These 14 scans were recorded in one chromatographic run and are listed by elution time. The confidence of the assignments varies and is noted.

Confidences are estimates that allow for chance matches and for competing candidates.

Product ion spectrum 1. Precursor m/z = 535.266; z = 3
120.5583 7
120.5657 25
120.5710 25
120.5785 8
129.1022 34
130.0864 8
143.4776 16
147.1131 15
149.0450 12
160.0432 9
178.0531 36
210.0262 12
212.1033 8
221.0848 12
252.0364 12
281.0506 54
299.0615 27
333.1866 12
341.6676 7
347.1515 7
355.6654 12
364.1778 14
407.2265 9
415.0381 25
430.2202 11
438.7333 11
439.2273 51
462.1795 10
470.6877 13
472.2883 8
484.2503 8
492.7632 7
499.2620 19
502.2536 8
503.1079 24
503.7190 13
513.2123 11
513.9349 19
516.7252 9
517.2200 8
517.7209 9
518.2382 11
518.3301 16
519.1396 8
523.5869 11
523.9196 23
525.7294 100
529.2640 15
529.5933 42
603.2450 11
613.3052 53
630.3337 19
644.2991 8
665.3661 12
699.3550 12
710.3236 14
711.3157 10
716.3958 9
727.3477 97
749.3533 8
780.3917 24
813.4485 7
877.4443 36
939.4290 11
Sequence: IRNDNNPN[Deamidated]M[Oxidation]SGVKK [high]
Precursor neutral mass: 1602.776 Da
Peak assignments: 129.1022 y1-H2O, 130.0864 y1-NH3, 147.1131 y1, 333.1866 y6++, 355.6654 b6-NH3++, 364.1778 b6++, 407.2265 y8-CH4SO++, 430.2202 y8-H2O++, 439.2273 y8++, 499.2620 b4, 513.9349 parent-CH4SO+++, 518.3301 y5, 529.2640 parent-H2O+++, 529.5933 parent-NH3+++, 603.2450 internal-PN[Deamidated]M[Oxidation]SGV, 613.3052 b5, 665.3661 y6, 699.3550 a6, 710.3236 b6-NH3, 716.3958 y7-CH4SO, 727.3477 b6, 780.3917 y7, 813.4485 y8-CH4SO, 877.4443 y8, 939.4290 b8

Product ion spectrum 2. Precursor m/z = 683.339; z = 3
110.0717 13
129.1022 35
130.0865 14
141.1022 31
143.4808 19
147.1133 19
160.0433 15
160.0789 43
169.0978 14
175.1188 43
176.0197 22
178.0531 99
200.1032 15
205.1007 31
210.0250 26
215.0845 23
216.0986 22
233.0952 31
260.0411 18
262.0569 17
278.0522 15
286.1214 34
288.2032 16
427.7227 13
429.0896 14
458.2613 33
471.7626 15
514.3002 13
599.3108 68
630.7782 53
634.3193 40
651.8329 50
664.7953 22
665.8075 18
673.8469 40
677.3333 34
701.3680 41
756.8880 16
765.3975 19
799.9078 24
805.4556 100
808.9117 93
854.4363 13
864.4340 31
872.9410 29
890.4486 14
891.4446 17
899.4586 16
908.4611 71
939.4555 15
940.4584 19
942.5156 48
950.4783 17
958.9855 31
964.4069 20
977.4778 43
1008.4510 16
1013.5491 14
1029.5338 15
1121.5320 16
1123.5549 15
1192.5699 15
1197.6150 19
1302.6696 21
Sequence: MTAQSQVSW[Oxidation]AHPEYIKR [medium]
Precursor neutral mass: 2046.995 Da
Peak assignments: 110.0717 imm(H), 175.1188 y1, 200.1032 internal-AQ, 205.1007 a2, 215.0845 b2-H2O, 216.0986 internal-QS, 233.0952 b2, 286.1214 b3-H2O, 471.7626 y7++, 599.3108 y9-H2O++, 651.8329 y10++, 677.3333 parent-H2O+++, 701.3680 y11++, 756.8880 y12-NH3++, 765.3975 y12++, 799.9078 y13-H2O++, 805.4556 y6, 808.9117 y13++, 864.4340 y14-NH3++, 872.9410 y14++, 899.4586 y15-H2O++, 908.4611 y15++, 942.5156 y7, 950.4783 y16-NH3++, 958.9855 y16++, 1013.5491 y8, 1197.6150 y9-H2O, 1302.6696 y10

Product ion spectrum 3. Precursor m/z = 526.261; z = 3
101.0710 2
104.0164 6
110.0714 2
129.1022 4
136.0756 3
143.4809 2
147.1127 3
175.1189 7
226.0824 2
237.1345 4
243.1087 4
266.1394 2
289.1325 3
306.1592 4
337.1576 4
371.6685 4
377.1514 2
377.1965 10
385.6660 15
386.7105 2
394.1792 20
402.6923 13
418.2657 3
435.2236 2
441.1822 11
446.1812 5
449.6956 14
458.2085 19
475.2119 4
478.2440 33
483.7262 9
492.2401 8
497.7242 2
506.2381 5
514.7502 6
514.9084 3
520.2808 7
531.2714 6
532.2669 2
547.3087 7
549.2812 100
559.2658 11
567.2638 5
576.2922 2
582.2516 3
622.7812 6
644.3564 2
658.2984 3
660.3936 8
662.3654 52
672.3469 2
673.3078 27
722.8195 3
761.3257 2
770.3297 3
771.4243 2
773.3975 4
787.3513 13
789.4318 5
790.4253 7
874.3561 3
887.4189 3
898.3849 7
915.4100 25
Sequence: C[Carbamidomethyl]R[Methyl]DLNNQLATAMR [medium]; C[Carbamidomethyl]RD[Methyl]LNNQLATAMR [very low]
Too few site-determining ions to place the modification firmly.
Precursor neutral mass: 1575.761 Da
Peak assignments under the best match: 101.0710 imm(Q), 175.1189 y1, 243.1087 internal-NQ, 266.1394 y5-H2O++, 289.1325 y2-NH3, 306.1592 y2, 337.1576 b5++, 377.1965 y3, 385.6660 b6-NH3++, 386.7105 y7-H2O++, 394.1792 b6++, 446.1812 b3, 449.6956 b7-NH3++, 458.2085 b7++, 478.2440 y4, 506.2381 b8-NH3++, 514.7502 b8++, 531.2714 y5-H2O, 549.2812 y5, 559.2658 b4, 644.3564 y6-H2O, 662.3654 y6, 673.3078 b5, 770.3297 b6-NH3, 773.3975 y7-NH3, 787.3513 b6, 790.4253 y7, 887.4189 a7, 898.3849 b7-NH3, 915.4100 b7

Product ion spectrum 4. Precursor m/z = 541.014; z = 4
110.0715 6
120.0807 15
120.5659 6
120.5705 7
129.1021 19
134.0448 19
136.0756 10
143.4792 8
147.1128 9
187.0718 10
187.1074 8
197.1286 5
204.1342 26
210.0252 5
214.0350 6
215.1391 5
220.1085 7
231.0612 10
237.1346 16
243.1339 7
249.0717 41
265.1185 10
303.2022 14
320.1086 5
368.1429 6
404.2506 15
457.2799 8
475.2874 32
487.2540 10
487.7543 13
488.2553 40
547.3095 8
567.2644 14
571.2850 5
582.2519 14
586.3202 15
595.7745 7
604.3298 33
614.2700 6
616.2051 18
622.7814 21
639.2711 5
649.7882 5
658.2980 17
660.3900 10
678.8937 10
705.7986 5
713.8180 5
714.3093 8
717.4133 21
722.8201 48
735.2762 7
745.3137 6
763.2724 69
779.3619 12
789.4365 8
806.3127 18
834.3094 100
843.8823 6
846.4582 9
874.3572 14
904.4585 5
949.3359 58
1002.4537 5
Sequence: not identified
Precursor neutral mass: 2160.027 Da

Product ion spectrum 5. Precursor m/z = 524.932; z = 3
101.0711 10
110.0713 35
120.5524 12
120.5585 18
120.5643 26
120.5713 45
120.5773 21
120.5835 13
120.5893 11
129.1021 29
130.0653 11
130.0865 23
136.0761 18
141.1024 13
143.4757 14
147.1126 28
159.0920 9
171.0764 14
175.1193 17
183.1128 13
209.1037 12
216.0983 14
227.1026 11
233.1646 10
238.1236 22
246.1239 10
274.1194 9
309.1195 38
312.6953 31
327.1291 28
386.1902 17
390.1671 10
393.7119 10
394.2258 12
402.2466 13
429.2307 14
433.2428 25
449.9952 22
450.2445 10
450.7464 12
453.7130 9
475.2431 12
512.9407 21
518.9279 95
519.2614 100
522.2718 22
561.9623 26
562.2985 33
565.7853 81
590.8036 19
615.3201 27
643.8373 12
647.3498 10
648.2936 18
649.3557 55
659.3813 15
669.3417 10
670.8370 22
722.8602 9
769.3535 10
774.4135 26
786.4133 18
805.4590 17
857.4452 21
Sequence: QSQVSWAHPEYIK [high]
Precursor neutral mass: 1571.774 Da
Peak assignments: 101.0711 a1, 110.0713 imm(H), 129.1021 y1-H2O, 130.0865 y1-NH3, 136.0761 imm(Y), 147.1126 y1, 159.0920 imm(W), 209.1037 internal-AH, 216.0983 b2, 227.1026 internal-PE, 246.1239 internal-SW-CO, 274.1194 internal-SW, 327.1291 b3-NH3, 390.1671 internal-PEY, 393.7119 y6++, 429.2307 y7++, 453.7130 b8-H2O++, 518.9279 parent-H2O+++, 519.2614 parent-NH3+++, 522.2718 y8++, 565.7853 y9++, 615.3201 y10++, 648.2936 b11-H2O++, 649.3557 y5, 670.8370 y11-NH3++, 722.8602 y12++, 769.3535 b7-H2O, 786.4133 y6, 857.4452 y7

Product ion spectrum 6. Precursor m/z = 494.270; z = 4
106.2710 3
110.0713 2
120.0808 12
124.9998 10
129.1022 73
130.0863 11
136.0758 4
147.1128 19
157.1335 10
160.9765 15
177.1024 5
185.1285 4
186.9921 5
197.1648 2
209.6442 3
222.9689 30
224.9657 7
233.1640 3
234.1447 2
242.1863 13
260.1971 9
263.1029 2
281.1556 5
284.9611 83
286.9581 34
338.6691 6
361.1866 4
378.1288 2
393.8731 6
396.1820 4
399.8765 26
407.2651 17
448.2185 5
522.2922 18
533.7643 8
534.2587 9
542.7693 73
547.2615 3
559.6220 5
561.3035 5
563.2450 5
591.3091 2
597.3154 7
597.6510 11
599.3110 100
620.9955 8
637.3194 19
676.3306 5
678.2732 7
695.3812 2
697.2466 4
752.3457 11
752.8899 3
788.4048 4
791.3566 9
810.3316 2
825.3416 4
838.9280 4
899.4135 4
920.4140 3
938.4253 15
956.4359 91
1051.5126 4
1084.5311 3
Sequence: LALTASHINQMVPNIHSK [low]
Precursor neutral mass: 1973.051 Da
Peak assignments: 110.0713 imm(H), 129.1022 y1-H2O, 130.0863 y1-NH3, 147.1128 y1, 157.1335 a2, 177.1024 y3-H2O++, 185.1285 b2, 234.1447 y2, 559.6220 y15+++, 597.3154 y16+++, 597.6510 y16+++ iso1, 620.9955 y17+++, 695.3812 y6, 752.8899 y13++, 788.4048 y14++, 838.9280 y15++

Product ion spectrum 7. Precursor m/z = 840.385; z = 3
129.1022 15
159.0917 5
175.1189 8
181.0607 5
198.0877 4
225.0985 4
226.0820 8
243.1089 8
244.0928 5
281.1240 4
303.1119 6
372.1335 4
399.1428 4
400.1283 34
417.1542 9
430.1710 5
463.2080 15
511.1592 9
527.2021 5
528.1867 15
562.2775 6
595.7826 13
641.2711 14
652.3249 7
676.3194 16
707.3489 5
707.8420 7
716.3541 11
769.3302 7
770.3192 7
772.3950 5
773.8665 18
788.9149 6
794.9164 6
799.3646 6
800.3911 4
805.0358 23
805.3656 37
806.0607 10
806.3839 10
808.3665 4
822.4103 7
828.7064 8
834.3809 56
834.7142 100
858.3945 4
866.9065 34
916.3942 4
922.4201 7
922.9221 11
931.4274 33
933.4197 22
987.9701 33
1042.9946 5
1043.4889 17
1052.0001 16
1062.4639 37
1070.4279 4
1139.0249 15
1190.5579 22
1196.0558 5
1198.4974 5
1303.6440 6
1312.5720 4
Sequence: none found
Precursor neutral mass: 2518.133 Da

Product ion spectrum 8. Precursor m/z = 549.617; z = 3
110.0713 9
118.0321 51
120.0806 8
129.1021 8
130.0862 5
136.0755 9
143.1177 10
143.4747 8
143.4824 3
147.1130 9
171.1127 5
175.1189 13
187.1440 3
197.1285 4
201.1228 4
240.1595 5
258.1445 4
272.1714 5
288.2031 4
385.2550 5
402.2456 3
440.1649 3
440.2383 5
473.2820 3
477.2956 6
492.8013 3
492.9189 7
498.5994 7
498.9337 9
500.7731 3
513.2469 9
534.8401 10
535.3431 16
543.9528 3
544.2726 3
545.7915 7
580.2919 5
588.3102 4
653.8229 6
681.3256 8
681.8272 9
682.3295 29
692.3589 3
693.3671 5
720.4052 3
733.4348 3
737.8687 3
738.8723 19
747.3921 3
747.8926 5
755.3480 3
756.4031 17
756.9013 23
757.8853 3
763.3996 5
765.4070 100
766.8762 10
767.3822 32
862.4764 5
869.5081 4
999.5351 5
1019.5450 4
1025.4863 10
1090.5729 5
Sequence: IGIGFC[Carbamidomethyl]HEYK[Carbamidomethyl]LPR [low]
Precursor neutral mass: 1645.829 Da
Peak assignments: 110.0713 imm(H), 120.0806 imm(F), 136.0755 imm(Y), 143.1177 a2, 171.1127 b2, 175.1189 y1, 272.1714 y2, 385.2550 y3, 492.9189 y11+++, 580.2919 y8++, 653.8229 y9++, 682.3295 y10++, 733.4348 y5, 738.8723 y11++, 767.3822 y12++, 862.4764 y6, 999.5351 y7

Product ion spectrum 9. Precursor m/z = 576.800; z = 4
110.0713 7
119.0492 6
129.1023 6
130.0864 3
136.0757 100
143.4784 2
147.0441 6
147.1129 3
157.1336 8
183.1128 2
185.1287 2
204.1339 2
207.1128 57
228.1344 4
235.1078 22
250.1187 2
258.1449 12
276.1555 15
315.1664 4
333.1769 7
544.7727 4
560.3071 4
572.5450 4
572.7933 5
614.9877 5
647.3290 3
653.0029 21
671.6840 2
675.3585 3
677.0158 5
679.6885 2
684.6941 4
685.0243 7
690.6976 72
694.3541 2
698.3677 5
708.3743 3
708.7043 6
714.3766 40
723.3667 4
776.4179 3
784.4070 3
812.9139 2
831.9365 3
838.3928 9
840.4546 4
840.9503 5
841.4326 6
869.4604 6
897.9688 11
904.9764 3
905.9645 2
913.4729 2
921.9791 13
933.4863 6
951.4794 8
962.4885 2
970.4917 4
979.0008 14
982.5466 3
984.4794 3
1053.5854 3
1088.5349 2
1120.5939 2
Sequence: YALNYQRPPLHIDK[Carbamidomethyl]FDEK [low]; YALNYQRPPLHIDKFD[Carbamidomethyl]EK [very low]; YALNYQRPPLHIDKFDE[Carbamidomethyl]K [very low]
Too few site-determining ions to place the modification firmly.
Precursor neutral mass: 2303.171 Da
Peak assignments under the best match: 110.0713 imm(H), 129.1023 y1-H2O, 130.0864 y1-NH3, 136.0757 imm(Y), 147.1129 y1, 157.1336 internal-AL-CO, 185.1287 internal-AL, 207.1128 a2, 228.1344 internal-LN, 235.1078 b2, 258.1449 y2-H2O, 276.1555 y2, 544.7727 y8++, 572.5450 parent-NH3++++, 572.7933 parent-NH3++++ iso1, 614.9877 y14+++, 653.0029 y15+++, 677.0158 b16+++, 690.6976 y16+++, 698.3677 y11++, 714.3766 y17+++, 723.3667 y5, 776.4179 y12++, 831.9365 y13-NH3++, 838.3928 y6, 840.4546 y13++, 840.9503 y13++ iso1, 913.4729 y14-NH3++, 921.9791 y14++, 951.4794 y7, 970.4917 y15-NH3++, 979.0008 y15++, 1088.5349 y8

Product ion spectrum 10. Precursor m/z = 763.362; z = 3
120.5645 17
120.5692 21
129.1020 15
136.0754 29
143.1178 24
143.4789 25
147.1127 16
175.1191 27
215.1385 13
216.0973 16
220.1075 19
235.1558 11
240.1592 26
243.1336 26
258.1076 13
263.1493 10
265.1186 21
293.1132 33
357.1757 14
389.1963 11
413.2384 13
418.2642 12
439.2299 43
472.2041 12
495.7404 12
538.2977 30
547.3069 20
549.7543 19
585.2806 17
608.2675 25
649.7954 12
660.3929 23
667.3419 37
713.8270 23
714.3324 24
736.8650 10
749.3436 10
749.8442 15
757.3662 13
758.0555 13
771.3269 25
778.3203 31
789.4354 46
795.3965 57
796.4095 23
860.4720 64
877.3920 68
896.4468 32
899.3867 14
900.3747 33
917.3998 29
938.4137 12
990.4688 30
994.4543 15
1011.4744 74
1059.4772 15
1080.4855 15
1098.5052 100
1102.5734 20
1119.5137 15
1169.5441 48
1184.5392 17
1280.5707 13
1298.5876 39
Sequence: YELDQEVIEASN[Deamidated]TQEVTYR [fairly high]
Precursor neutral mass: 2287.064 Da
Peak assignments: 136.0754 imm(Y), 175.1191 y1, 215.1385 internal-EL-CO, 243.1336 internal-EL, 258.1076 internal-QE, 265.1186 a2, 293.1132 b2, 357.1757 internal-LDQ, 389.1963 y6-H2O++, 413.2384 internal-VIEA, 439.2299 y3, 472.2041 internal-DQEV, 538.2977 y4, 549.7543 y9++, 585.2806 y10++, 649.7954 y11++, 667.3419 y5, 778.3203 b6, 795.3965 y6, 877.3920 b7, 896.4468 y7, 990.4688 b8, 994.4543 y8-NH3, 1011.4744 y8, 1080.4855 y9-H2O, 1098.5052 y9, 1119.5137 b9, 1169.5441 y10, 1280.5707 y11-H2O, 1298.5876 y11

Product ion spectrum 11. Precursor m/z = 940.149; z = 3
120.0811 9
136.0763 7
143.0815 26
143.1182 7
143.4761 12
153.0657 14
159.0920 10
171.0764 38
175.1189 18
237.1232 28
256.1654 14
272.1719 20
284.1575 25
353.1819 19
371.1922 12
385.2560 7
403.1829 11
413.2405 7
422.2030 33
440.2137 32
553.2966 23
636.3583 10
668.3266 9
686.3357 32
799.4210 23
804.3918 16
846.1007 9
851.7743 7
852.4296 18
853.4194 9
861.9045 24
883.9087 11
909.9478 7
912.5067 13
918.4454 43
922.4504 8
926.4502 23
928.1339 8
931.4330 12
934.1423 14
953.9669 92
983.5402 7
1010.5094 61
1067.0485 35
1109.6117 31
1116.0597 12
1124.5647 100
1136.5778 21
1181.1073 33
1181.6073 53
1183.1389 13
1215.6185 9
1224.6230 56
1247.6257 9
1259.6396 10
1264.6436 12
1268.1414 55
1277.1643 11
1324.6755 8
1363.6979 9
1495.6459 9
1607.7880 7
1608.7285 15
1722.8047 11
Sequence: [Acetyl]-AGLSSIDLLALDEDVQGQVSESHKHK [fairly high]
Precursor neutral mass: 2817.425 Da
Peak assignments: 143.0815 a2, 153.0657 b2-H2O, 171.0764 b2, 256.1654 a3, 284.1575 b3, 353.1819 b4-H2O, 371.1922 b4, 403.1829 internal-SSID, 413.2405 internal-DLLA, 440.2137 b5-H2O, 553.2966 b6-H2O, 636.3583 y5, 668.3266 b7-H2O, 686.3357 b7, 799.4210 b8, 804.3918 y14++, 852.4296 y7, 861.9045 y15++, 912.5067 b9, 918.4454 y16++, 934.1423 parent-H2O+++, 953.9669 y17++, 983.5402 b10, 1010.5094 y18++, 1067.0485 y19++, 1116.0597 y20-NH3++, 1124.5647 y20++, 1136.5778 y10, 1181.1073 y21++, 1181.6073 y21++ iso1, 1215.6185 y22-H2O++, 1224.6230 y22++, 1247.6257 y11-NH3, 1264.6436 y11, 1268.1414 b24++, 1324.6755 y24++, 1363.6979 y12, 1607.7880 y14, 1722.8047 y15

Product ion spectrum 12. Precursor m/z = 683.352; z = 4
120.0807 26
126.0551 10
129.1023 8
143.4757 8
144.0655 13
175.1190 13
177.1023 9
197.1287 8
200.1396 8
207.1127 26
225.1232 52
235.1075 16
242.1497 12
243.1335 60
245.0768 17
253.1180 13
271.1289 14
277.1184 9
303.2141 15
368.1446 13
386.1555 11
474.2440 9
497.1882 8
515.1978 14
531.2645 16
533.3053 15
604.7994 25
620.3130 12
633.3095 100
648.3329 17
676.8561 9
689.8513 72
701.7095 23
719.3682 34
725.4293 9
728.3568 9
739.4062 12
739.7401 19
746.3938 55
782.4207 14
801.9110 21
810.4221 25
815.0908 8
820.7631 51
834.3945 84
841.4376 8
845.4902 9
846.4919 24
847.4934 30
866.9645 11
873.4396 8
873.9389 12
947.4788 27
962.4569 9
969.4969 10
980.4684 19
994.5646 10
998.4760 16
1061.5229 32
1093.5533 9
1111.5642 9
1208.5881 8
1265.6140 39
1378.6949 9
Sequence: none found
Precursor neutral mass: 2729.379 Da

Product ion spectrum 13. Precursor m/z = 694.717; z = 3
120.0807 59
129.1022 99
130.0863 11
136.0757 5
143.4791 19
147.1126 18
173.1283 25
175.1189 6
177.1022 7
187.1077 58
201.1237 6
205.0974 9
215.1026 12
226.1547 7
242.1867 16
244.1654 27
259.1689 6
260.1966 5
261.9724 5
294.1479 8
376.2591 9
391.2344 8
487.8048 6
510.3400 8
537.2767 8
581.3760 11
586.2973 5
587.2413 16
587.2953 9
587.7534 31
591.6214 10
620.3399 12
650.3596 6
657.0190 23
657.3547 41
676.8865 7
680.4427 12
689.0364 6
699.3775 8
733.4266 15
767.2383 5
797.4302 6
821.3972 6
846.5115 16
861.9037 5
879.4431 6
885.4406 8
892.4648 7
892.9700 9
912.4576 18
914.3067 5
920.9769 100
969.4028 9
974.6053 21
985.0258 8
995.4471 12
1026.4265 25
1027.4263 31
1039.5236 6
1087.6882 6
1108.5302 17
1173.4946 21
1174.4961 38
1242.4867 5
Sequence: IKGFDD[Carbamidomethyl]DFIKLLTQFPK [very low]; IKGFDDD[Carbamidomethyl]FIKLLTQFPK [very low]; IKGFD[Carbamidomethyl]DDFIKLLTQFPK [very low]
Too few site-determining ions to place the modification firmly.
Precursor neutral mass: 2081.129 Da
Peak assignments under the best match: 120.0807 imm(F), 129.1022 y1-H2O, 130.0863 y1-NH3, 147.1126 y1, 226.1547 y2-H2O, 242.1867 b2, 244.1654 y2, 391.2344 y3, 487.8048 y8++, 620.3399 y5, 657.0190 y16+++, 657.3547 y16+++ iso1, 689.0364 parent-NH3+++, 733.4266 y6, 846.5115 y7, 892.4648 y14++, 892.9700 y14++ iso1, 912.4576 y15-NH3++, 920.9769 y15++, 974.6053 y8, 985.0258 y16++, 995.4471 b8, 1087.6882 y9, 1108.5302 b9

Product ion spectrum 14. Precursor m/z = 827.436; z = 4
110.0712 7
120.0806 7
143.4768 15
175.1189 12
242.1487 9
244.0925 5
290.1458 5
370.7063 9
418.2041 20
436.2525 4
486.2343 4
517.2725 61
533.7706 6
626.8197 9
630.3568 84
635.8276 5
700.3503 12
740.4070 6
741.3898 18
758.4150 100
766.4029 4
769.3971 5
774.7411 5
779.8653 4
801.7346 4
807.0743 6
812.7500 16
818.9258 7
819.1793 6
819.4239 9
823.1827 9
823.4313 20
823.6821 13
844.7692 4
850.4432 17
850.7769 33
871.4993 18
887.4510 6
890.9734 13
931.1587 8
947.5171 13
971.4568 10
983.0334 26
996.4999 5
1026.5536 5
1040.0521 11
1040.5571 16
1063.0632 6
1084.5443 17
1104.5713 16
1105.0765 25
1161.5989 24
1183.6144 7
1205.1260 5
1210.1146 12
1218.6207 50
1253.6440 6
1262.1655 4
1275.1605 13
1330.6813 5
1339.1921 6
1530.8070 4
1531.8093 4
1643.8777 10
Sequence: [Delta:H(2)C(2)]-MGETVRPSSIVSFLLHIANENNLQIVQDR [very low]
Precursor neutral mass: 3305.715 Da
Peak assignments: 110.0712 imm(H), 120.0806 imm(F), 175.1189 y1, 242.1487 internal-LQ, 244.0925 internal-NE, 290.1458 y2, 370.7063 y6-H2O++, 418.2041 y3, 436.2525 y7++, 486.2343 b9++, 517.2725 y4, 533.7706 b10-H2O++, 626.8197 b12-H2O++, 630.3568 y5, 635.8276 b12++, 700.3503 b6, 740.4070 y6-H2O, 741.3898 y6-NH3, 758.4150 y6, 774.7411 b21+++, 812.7500 b22+++, 823.1827 parent-NH3++++, 823.4313 y14-H2O++, 850.4432 b23+++, 850.7769 b23+++ iso1, 871.4993 y7, 890.9734 b16++, 947.5171 b17++, 971.4568 b9, 983.0334 b18++, 1040.0521 b19++, 1040.5571 b19++ iso1, 1084.5443 b10, 1104.5713 b20++, 1105.0765 b20++ iso1, 1161.5989 b21++, 1183.6144 b11, 1210.1146 b22-NH3++, 1218.6207 b22++, 1275.1605 b23++, 1330.6813 b24-NH3++, 1339.1921 b24++, 1530.8070 b14, 1531.8093 b14 iso1, 1643.8777 b15

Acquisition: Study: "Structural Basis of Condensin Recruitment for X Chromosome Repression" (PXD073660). Sample from Caenorhabditis elegans. Conditions of this sample: treatment: BS3 cross-linking; dose: 0.5 mM BS3; extract: in-gel trypsin digest of cross-linked bands. Protease: trypsin. Instrument for these spectra: Orbitrap Ascend.